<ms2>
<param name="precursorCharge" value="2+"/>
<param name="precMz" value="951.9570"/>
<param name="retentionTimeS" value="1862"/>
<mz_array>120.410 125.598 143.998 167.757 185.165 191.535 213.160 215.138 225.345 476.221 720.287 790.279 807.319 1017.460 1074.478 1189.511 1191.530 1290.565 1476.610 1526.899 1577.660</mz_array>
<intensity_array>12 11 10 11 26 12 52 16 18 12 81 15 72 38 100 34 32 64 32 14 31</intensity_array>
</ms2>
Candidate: LVITGETDGPISPC(+57.02)GAC(+57.02)R
Conf.: 0.99
Error: +1.0 ppm
Specificity: one end was not made by the enzyme
What each peak is:
185.165,a_2
213.160,b_2
215.138,internal IT
720.287,y_6
807.319,y_7
1017.460,y_9
1074.478,y_10
1189.511,y_11
1290.565,y_12
1476.610,y_14
1577.660,y_15

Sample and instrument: Peptides were generated by digestion with trypsin. Fragmentation by HCD; spectra measured on Q Exactive HF.